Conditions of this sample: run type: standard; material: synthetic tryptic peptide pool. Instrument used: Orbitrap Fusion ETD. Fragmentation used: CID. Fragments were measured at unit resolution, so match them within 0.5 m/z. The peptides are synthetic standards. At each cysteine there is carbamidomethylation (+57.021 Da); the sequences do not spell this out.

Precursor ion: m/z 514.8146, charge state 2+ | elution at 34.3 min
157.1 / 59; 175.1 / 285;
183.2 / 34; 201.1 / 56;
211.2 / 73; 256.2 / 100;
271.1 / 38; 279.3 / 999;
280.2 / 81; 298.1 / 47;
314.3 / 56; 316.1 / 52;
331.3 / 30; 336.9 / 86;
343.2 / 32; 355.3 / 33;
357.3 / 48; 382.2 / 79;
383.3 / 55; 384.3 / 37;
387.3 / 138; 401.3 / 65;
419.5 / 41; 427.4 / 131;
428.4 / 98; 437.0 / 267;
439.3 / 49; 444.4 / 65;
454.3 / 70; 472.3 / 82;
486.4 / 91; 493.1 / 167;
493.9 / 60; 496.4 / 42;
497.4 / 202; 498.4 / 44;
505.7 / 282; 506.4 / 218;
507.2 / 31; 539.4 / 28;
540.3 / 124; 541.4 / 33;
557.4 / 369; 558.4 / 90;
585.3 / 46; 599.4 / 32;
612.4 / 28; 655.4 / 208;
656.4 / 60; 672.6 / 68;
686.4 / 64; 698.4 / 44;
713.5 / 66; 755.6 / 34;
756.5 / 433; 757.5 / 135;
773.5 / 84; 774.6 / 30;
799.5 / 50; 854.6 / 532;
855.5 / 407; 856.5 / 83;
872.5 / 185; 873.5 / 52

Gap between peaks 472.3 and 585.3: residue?
Taking the difference yields 113.0, in agreement with leucine or isoleucine (L/I), residue mass 113.1.

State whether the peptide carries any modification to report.
No, none to report.

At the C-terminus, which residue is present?
Arginine, symbol R.

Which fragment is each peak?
[(175.1, "y1"), (331.3, "y2"), (444.4, "y3"), (557.4, "y4"), (279.3, "y4^2"), (672.6, "y5"), (336.9, "y5^2"), (773.5, "y6"), (387.3, "y6^2"), (872.5, "y7"), (437.0, "y7^2"), (486.4, "y8^2"), (256.2, "b3"), (357.3, "b4"), (472.3, "b5"), (585.3, "b6"), (698.4, "b7"), (854.6, "b8"), (314.3, "y2-NH3"), (427.4, "y3-NH3"), (540.3, "y4-NH3"), (655.4, "y5-NH3"), (755.6, "y6-H2O"), (756.5, "y6-NH3"), (454.3, "b5-H2O"), (505.7, "prec-H2O^2"), (541.4, "y4-NH3 M+1"), (558.4, "y4 M+1"), (656.4, "y5-NH3 M+1"), (757.5, "y6-NH3 M+1"), (774.6, "y6 M+1"), (873.5, "y7 M+1")]

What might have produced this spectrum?
GVVTDLLRR, 99%

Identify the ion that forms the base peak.
m/z 279.3 represents y4^2, namely the last 4 residues (LLRR), charge 2+.